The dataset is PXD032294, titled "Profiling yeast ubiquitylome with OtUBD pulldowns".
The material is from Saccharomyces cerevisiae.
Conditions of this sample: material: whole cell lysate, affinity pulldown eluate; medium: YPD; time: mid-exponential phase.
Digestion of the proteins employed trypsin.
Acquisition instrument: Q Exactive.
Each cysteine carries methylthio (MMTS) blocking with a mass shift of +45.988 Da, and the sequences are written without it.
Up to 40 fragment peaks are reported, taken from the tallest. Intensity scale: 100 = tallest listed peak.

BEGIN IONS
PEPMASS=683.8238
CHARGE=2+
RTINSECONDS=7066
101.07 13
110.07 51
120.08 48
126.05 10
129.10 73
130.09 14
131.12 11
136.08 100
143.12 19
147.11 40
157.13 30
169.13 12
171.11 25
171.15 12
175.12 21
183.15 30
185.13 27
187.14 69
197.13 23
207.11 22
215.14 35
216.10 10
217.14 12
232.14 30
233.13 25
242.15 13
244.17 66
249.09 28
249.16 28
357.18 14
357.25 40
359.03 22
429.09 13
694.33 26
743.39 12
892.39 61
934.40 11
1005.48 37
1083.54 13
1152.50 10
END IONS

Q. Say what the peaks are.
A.
147.11 y1 +K
244.17 y2 +P
357.25 y3 +L
743.39 y7
892.39 y8 +C
1005.48 y9 +L
1152.50 y10 +M(ox)
215.14 b2 +IT
129.10 y1-H2O
130.09 y1-NH3
197.13 b2-H2O
187.14 a2

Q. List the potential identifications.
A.
1. ITM(ox)LCDAAELPK (prob. 99%)

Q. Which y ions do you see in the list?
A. y1, y2, y3, y7, y8, y9 and y10.

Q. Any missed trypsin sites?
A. None were missed.